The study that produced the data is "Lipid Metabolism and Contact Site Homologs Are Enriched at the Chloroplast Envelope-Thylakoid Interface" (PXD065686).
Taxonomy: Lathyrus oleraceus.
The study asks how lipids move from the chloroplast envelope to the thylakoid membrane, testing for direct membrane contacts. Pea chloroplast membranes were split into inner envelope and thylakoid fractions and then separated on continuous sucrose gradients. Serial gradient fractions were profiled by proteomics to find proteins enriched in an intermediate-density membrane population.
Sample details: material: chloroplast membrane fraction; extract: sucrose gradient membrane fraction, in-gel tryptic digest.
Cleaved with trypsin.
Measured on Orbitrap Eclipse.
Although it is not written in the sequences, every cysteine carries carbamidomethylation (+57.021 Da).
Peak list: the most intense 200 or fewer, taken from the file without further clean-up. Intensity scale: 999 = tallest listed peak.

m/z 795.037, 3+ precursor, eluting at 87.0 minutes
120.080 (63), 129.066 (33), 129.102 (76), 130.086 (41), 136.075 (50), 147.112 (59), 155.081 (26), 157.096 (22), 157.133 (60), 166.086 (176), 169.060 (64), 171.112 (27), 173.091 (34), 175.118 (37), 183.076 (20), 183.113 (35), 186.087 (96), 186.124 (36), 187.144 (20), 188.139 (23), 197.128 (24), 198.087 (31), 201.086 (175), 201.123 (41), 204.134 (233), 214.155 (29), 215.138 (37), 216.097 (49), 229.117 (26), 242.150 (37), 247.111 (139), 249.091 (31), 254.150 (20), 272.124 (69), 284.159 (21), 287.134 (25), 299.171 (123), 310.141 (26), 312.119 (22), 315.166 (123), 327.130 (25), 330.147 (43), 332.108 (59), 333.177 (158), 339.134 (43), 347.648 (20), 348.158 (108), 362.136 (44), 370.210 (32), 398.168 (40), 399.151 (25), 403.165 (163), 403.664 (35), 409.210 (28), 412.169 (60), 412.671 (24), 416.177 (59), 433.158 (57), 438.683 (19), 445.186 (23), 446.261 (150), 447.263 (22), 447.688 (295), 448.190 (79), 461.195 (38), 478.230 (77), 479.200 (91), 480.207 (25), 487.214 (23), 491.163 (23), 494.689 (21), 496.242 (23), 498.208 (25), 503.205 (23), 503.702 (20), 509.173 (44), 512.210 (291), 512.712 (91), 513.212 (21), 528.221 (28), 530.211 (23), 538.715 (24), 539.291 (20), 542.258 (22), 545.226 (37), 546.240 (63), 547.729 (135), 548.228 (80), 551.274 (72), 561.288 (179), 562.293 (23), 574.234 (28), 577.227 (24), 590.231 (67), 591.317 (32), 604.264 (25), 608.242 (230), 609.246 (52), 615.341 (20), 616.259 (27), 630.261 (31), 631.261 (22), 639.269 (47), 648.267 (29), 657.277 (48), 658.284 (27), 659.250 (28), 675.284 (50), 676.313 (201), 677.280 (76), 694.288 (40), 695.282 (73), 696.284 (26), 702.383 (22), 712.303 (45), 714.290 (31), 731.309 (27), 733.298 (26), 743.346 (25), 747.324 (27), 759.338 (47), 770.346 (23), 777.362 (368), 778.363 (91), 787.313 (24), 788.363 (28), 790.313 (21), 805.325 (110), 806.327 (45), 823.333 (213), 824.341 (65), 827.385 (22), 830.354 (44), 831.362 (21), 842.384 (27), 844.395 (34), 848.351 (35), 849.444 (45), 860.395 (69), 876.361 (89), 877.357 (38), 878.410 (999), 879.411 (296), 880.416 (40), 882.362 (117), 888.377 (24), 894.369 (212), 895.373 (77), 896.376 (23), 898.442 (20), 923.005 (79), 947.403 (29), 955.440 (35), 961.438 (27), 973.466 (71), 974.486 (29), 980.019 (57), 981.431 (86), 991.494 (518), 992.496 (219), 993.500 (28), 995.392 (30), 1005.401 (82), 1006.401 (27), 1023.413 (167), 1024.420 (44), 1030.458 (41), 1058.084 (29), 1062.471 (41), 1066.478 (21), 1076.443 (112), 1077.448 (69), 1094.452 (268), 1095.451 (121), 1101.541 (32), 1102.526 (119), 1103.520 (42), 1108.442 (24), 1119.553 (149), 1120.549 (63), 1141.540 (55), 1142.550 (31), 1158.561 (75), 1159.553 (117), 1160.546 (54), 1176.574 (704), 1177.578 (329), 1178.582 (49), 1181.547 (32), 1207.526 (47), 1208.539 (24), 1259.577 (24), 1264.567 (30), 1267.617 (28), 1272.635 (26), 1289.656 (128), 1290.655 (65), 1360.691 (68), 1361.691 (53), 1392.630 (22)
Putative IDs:
* VM[Oxidation]TMESQAEALGQLTTDDLEGK [98%]
Modifications: oxidation on M2
Calculated mass: 2382.0931 Da
Explained intensity: 67%
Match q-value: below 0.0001
From protein: Membrane-associated protein VIPP1, chloroplastic (VIPP1, Q03943)
Protein positions: 235-256
Observed mass: 2382.089 Da
What each peak is:
  129.102 y1-H2O
  130.086 y1-NH3
  147.112 y1
  171.112 LG internal
  173.091 AE-CO internal
  183.076 AE-H2O internal
  183.113 b2-CH4SO
  186.087 GQ internal
  186.124 y2-H2O
  187.144 LT-CO internal
  197.128 LT-H2O internal
  198.087 SQ-H2O internal
  201.086 AE internal
  201.123 DL-CO internal
  204.134 y2
  214.155 QL-CO internal
  215.138 LT internal
  216.097 SQ internal
  229.117 DL internal
  242.150 QL internal
  247.111 b2
  249.091 M[Oxidation]T internal
  272.124 AEA internal
  284.159 b3-CH4SO
  287.134 SQA internal
  299.171 LGQ internal
  315.166 y3-H2O
  330.147 b3-H2O
  332.108 TDD internal
  333.177 y3
  348.158 b3
  362.136 TME internal
  370.210 ALGQ internal
  416.177 ESQA internal
  433.158 TTDD internal
  446.261 y4
  447.263 y4 iso1
  479.200 b4
  480.207 b4 iso1
  509.173 M[Oxidation]TME internal
  551.274 y10-H2O++
  561.288 y5
  562.293 y5 iso1
  590.231 b5-H2O
  608.242 b5
  609.246 b5 iso1
  676.313 y6
  759.338 b7-CH4SO
  777.362 y7
  778.363 y7 iso1
  805.325 b7-H2O
  806.327 b7-H2O iso1
  823.333 b7
  824.341 b7 iso1
  860.395 y8-H2O
  876.361 b8-H2O
  877.357 b8-H2O iso1
  878.410 y8
  879.411 y8 iso1
  880.416 y8 iso2
  894.369 b8
  895.373 b8 iso1
  896.376 b8 iso2
  991.494 y9
  992.496 y9 iso1
  993.500 y9 iso2
  1005.401 b9-H2O
  1006.401 b9-H2O iso1
  1023.413 b9
  1024.420 b9 iso1
  1076.443 b10-H2O
  1077.448 b10-H2O iso1
  1094.452 b10
  1095.451 b10 iso1
  1101.541 y10-H2O
  1102.526 y10-NH3
  1103.520 y10-NH3 iso1
  1119.553 y10
  1120.549 y10 iso1
  1158.561 y11-H2O
  1159.553 y11-NH3
  1176.574 y11
  1177.578 y11 iso1
  1178.582 y11 iso2
  1207.526 b11
  1208.539 b11 iso1
  1272.635 y12-NH3
  1289.656 y12
  1290.655 y12 iso1
  1360.691 y13
  1361.691 y13 iso1